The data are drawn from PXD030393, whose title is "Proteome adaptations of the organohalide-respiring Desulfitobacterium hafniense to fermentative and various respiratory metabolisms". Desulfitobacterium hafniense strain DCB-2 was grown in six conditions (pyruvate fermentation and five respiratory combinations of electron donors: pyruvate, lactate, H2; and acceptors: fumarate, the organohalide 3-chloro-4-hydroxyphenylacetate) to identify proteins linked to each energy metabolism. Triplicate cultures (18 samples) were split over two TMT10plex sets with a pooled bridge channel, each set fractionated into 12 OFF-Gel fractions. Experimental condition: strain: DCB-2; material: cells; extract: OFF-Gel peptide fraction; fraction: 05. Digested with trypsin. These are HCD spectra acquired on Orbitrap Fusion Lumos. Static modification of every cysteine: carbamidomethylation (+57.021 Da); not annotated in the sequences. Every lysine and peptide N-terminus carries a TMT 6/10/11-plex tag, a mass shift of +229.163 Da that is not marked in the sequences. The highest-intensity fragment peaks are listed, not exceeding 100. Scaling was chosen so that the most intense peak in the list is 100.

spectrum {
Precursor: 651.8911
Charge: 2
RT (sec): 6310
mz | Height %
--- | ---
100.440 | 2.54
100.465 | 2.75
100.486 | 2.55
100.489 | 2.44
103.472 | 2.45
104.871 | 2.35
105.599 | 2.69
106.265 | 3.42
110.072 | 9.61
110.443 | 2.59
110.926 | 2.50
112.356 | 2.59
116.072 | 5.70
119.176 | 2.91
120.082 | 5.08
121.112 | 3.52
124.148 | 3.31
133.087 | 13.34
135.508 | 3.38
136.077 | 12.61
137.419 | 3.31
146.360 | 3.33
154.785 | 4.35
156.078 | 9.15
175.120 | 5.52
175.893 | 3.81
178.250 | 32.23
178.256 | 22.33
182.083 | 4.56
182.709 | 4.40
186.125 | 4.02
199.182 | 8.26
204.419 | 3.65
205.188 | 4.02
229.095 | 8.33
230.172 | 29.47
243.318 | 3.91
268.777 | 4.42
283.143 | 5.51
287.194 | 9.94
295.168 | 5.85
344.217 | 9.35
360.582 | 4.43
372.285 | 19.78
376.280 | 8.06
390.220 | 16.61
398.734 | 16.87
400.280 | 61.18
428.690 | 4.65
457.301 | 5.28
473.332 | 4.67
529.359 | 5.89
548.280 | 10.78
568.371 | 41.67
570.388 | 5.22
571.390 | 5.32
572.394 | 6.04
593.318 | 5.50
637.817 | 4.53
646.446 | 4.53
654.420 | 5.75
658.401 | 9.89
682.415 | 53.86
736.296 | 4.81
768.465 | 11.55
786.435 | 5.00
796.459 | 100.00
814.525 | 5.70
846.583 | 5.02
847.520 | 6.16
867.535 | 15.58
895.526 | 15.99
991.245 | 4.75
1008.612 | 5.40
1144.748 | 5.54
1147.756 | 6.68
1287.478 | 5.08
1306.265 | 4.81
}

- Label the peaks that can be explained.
  182.083 [y_1+], 295.168 [y_2+], 287.194 [b_1+], 400.280 [b_2+], 568.371 [b_4+], 682.415 [b_5+], 796.459 [b_6+], 895.526 [b_7+], 1008.612 [b_8+], 372.285 [a_2+], 654.420 [a_5+], 768.465 [a_6+], 867.535 [a_7+], 229.095 [int. NN], 283.143 [int. PAN], 136.077 [Y immonium], 230.172 [tag ion]

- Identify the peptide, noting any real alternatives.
  * GLPANNVILY	0.99

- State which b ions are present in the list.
  b1, b2, b4, b5, b6, b7 and b8.

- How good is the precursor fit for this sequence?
  The deviation from the calculated m/z of 651.8846 is +10.0 ppm.

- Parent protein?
  AAA+ ATPase domain-containing protein (Dhaf_3284, B8G2F2), residues 256 to 265.

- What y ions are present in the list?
  y1 and y2.